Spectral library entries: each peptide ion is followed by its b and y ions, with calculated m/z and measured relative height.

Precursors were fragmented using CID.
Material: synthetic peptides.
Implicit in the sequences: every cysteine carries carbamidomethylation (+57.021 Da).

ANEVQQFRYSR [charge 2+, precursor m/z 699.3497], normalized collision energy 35
262.151 = 5.2 = y2
315.130 = 24.9 = b3
364.696 = 0.9 = y5^2+
414.198 = 7.4 = b4
425.214 = 27.3 = y3
428.725 = 3.3 = y6^2+
487.246 = 0.7 = b8^2+
492.754 = 6.8 = y7^2+
542.257 = 100.0 = b5
542.288 = 100.0 = y8^2+
581.315 = 3.5 = y4
606.810 = 10.8 = y9^2+
612.294 = 1.8 = b10^2+
663.831 = 6.6 = y10^2+
670.315 = 5.1 = b6
728.384 = 3.4 = y5
817.384 = 2.9 = b7
856.442 = 3.1 = y6
973.485 = 17.9 = b8
984.501 = 5.0 = y7
1083.569 = 1.3 = y8
1136.548 = 6.5 = b9
1212.612 = 0.3 = y9
1223.580 = 23.0 = b10

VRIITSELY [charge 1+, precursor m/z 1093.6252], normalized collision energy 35
369.261 = 2.6 = b3
424.208 = 1.2 = y3
482.345 = 3.8 = b4
511.240 = 0.7 = y4
583.393 = 3.2 = b5
612.288 = 1.3 = y5
670.425 = 7.6 = b6
725.372 = 1.0 = y6
799.467 = 100.0 = b7
838.456 = 0.4 = y7
912.551 = 47.9 = b8
994.557 = 2.2 = y8

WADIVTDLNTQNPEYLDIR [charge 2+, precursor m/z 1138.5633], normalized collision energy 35
373.151 = 4.5 = b3
403.230 = 9.9 = y3
486.235 = 3.4 = b4
516.314 = 10.3 = y4
585.303 = 9.4 = b5
624.815 = 0.5 = y10^2+
679.377 = 17.3 = y5
686.351 = 3.3 = b6
738.378 = 0.7 = y12^2+
801.378 = 10.6 = b7
808.420 = 3.8 = y6
905.473 = 100.0 = y7
914.462 = 11.5 = b8
1019.516 = 65.3 = y8
1028.505 = 11.9 = b9
1045.524 = 0.5 = y18^2+
1129.552 = 7.0 = b10
1147.574 = 10.1 = y9
1248.622 = 27.9 = y10
1257.611 = 16.5 = b11
1362.665 = 38.4 = y11
1371.654 = 37.8 = b12
1468.707 = 0.6 = b13
1475.749 = 21.5 = y12
1590.776 = 15.6 = y13
1597.749 = 10.4 = b14
1691.823 = 31.2 = y14
1760.813 = 6.2 = b15
1790.892 = 10.8 = y15
1873.897 = 6.5 = b16
1903.976 = 0.2 = y16
1988.924 = 6.8 = b17

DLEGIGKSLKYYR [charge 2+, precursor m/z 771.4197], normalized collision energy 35
229.118 = 3.5 = b2
338.182 = 6.6 = y2
357.195 = 0.6 = b7^2+
358.161 = 2.4 = b3
415.182 = 15.7 = b4
415.232 = 15.7 = y6^2+
457.253 = 0.4 = b9^2+
479.279 = 1.4 = y7^2+
501.246 = 18.2 = y3
507.790 = 10.6 = y8^2+
521.301 = 0.7 = b10^2+
528.266 = 7.0 = b5
564.332 = 7.4 = y9^2+
585.288 = 3.9 = b6
592.843 = 62.1 = y10^2+
629.341 = 14.9 = y4
657.364 = 22.0 = y11^2+
684.364 = 2.2 = b12^2+
713.906 = 87.4 = y12^2+
742.425 = 15.2 = y5
800.415 = 4.1 = b8
829.457 = 52.9 = y6
913.499 = 5.4 = b9
957.552 = 17.9 = y7
1014.573 = 100.0 = y8
1041.594 = 5.6 = b10
1127.657 = 6.6 = y9
1184.679 = 13.6 = y10
1204.657 = 2.7 = b11
1313.721 = 3.6 = y11
1367.721 = 5.2 = b12

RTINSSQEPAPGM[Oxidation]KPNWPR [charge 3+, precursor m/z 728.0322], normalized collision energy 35
243.145 = 0.7 = b4^2+
258.156 = 2.8 = b2
272.172 = 5.5 = y2
330.177 = 1.6 = b6^2+
335.177 = 0.5 = y5^2+
371.240 = 3.4 = b3
394.206 = 1.1 = b7^2+
399.224 = 3.5 = y6^2+
458.251 = 10.8 = y3
458.728 = 10.8 = b8^2+
485.283 = 5.4 = b4
501.253 = 4.9 = y8^2+
507.254 = 4.0 = b9^2+
542.773 = 8.9 = b10^2+
549.779 = 78.2 = y9^2+
572.294 = 8.5 = y4
572.315 = 8.5 = b5
585.298 = 5.0 = y10^2+
591.299 = 4.6 = b11^2+
619.810 = 2.4 = b12^2+
633.824 = 94.4 = y11^2+
659.347 = 11.5 = b6
669.347 = 55.7 = y5
757.375 = 3.8 = b14^2+
762.375 = 1.4 = y13^2+
787.406 = 21.0 = b7
797.442 = 9.4 = y6
805.891 = 1.7 = y14^2+
805.901 = 1.7 = b15^2+
849.407 = 4.6 = y15^2+
862.923 = 5.8 = b16^2+
906.428 = 3.6 = y16^2+
916.448 = 100.0 = b8
944.477 = 5.0 = y7
955.963 = 2.8 = b17^2+
962.970 = 4.8 = y17^2+
1001.499 = 5.3 = y8
1004.489 = 5.6 = b18^2+
1013.494 = 8.5 = y18^2+
1013.501 = 8.5 = b9
1084.538 = 76.7 = b10
1098.551 = 40.6 = y9
1169.588 = 3.7 = y10
1238.612 = 3.0 = b12
1266.641 = 12.0 = y11
1385.648 = 1.8 = b13
1395.684 = 1.6 = y12
1610.774 = 0.1 = y14
1610.796 = 0.1 = b15
1724.839 = 0.3 = b16

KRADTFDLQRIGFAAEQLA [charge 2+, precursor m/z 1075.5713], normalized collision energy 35
331.198 = 0.1 = y3
356.240 = 0.9 = b3
460.240 = 0.5 = y4
471.267 = 26.7 = b4
531.277 = 0.5 = y5
538.280 = 0.5 = b9^2+
538.298 = 0.5 = y10^2+
572.315 = 1.3 = b5
602.314 = 0.6 = y6
602.328 = 0.6 = y11^2+
616.331 = 1.4 = b10^2+
672.873 = 1.5 = b11^2+
701.383 = 2.2 = b12^2+
716.383 = 0.5 = y13^2+
719.383 = 3.5 = b6
749.383 = 0.5 = y7
774.918 = 1.5 = b13^2+
789.917 = 1.7 = y14^2+
806.404 = 2.8 = y8
810.436 = 3.0 = b14^2+
834.410 = 86.7 = b7
840.441 = 1.0 = y15^2+
845.955 = 3.5 = b15^2+
910.476 = 38.9 = b16^2+
919.488 = 4.1 = y9
933.473 = 0.2 = y17^2+
947.495 = 4.5 = b8
974.505 = 11.5 = b17^2+
1011.524 = 17.3 = y18^2+
1031.047 = 19.4 = b18^2+
1075.553 = 0.1 = b9
1075.589 = 0.1 = y10
1203.648 = 3.1 = y11
1231.654 = 2.7 = b10
1316.732 = 100.0 = y12
1344.738 = 1.9 = b11
1401.760 = 0.6 = b12
1431.759 = 4.7 = y13
1548.828 = 0.5 = b13
1578.828 = 3.8 = y14
1619.865 = 0.4 = b14
1679.875 = 32.9 = y15
1690.902 = 0.5 = b15
1794.902 = 2.1 = y16
1819.945 = 0.1 = b16
1865.939 = 5.1 = y17

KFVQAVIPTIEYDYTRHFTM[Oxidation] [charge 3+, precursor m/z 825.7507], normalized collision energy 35
252.152 = 0.3 = b4^2+
267.101 = 9.4 = y2
276.118 = 7.3 = y4^2+
276.171 = 7.3 = b2
337.205 = 0.5 = b6^2+
354.168 = 1.1 = y5^2+
375.239 = 14.1 = b3
404.692 = 2.2 = y6^2+
414.169 = 9.4 = y3
442.274 = 4.3 = b8^2+
486.224 = 29.2 = y7^2+
503.298 = 4.1 = b4
543.737 = 5.5 = y8^2+
551.228 = 12.8 = y4
574.335 = 10.4 = b5
625.269 = 18.3 = y9^2+
673.403 = 30.1 = b6
689.790 = 10.3 = y10^2+
695.392 = 15.7 = b12^2+
707.329 = 19.2 = y5
746.332 = 7.2 = y11^2+
752.906 = 1.7 = b13^2+
786.487 = 75.1 = b7
796.856 = 3.3 = y12^2+
808.377 = 32.8 = y6
834.438 = 1.6 = b14^2+
845.383 = 100.0 = y13^2+
883.540 = 4.1 = b8
884.961 = 3.1 = b15^2+
901.925 = 67.0 = y14^2+
951.459 = 67.5 = y15^2+
963.012 = 45.4 = b16^2+
971.440 = 26.5 = y7
984.588 = 19.3 = b9
986.977 = 85.7 = y16^2+
1031.542 = 72.1 = b17^2+
1051.007 = 55.1 = y17^2+
1086.467 = 33.4 = y8
1097.672 = 17.7 = b10
1100.541 = 83.6 = y18^2+
1105.076 = 76.3 = b18^2+
1155.599 = 17.5 = b19^2+
1174.075 = 87.7 = y19^2+
1226.714 = 20.9 = b11
1249.531 = 25.5 = y9
1378.573 = 17.8 = y10
1389.778 = 2.8 = b12
1491.657 = 3.0 = y11
1504.805 = 7.0 = b13
1592.705 = 2.0 = y12
1667.868 = 0.8 = b14
1689.758 = 23.8 = y13
1768.916 = 0.3 = b15
1802.842 = 2.5 = y14
1901.910 = 0.4 = y15
1925.017 = 0.1 = b16
1972.947 = 0.2 = y16

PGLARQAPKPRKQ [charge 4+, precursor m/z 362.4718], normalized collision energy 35
144.429 = 0.1 = y3^3+
147.076 = 2.5 = y1
155.081 = 1.9 = b2
248.156 = 2.1 = b5^2+
251.829 = 0.1 = y6^3+
264.666 = 7.6 = y4^2+
268.166 = 0.7 = b3
275.171 = 0.4 = y2
307.187 = 3.0 = b9^3+
312.185 = 1.4 = b6^2+
318.194 = 0.4 = y8^3+
328.714 = 0.1 = y5^2+
339.203 = 3.2 = b4
339.538 = 3.2 = b10^3+
347.703 = 9.9 = b7^2+
370.228 = 0.2 = y9^3+
377.240 = 2.3 = y6^2+
391.572 = 1.3 = b11^3+
393.907 = 3.2 = y10^3+
396.230 = 6.1 = b8^2+
412.759 = 1.0 = y7^2+
431.602 = 15.9 = y11^3+
434.270 = 31.2 = b12^3+
450.609 = 100.0 = y12^3+
460.277 = 5.3 = b9^2+
495.304 = 0.6 = b5
508.804 = 0.2 = b10^2+
528.325 = 13.0 = y4
590.357 = 0.8 = y10^2+
623.362 = 0.3 = b6
650.902 = 0.1 = b12^2+
656.420 = 0.2 = y5
694.399 = 2.8 = b7
753.473 = 0.4 = y6
791.452 = 0.1 = b8
824.510 = 0.1 = y7

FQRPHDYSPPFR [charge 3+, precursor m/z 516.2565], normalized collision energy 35
175.119 = 7.6 = y1
210.124 = 1.6 = y3^2+
258.650 = 25.6 = y4^2+
265.148 = 0.6 = b4^2+
276.134 = 9.8 = b2
302.166 = 8.2 = y5^2+
322.187 = 3.2 = y2
333.677 = 25.4 = b5^2+
391.191 = 100.0 = b6^2+
419.240 = 27.9 = y3
432.235 = 14.9 = b3
441.211 = 1.4 = y7^2+
472.722 = 83.1 = b7^2+
509.741 = 5.2 = y8^2+
516.238 = 0.1 = b8^2+
516.293 = 0.1 = y4
529.288 = 2.8 = b4
558.267 = 9.0 = y9^2+
564.765 = 5.5 = b9^2+
603.325 = 75.1 = y5
613.291 = 2.2 = b10^2+
636.318 = 64.1 = y10^2+
666.347 = 24.4 = b5
686.825 = 9.4 = b11^2+
700.347 = 16.6 = y11^2+
766.388 = 41.4 = y6
781.374 = 12.3 = b6
881.415 = 18.3 = y7
944.437 = 2.6 = b7
1031.469 = 6.5 = b8
1115.527 = 0.4 = y9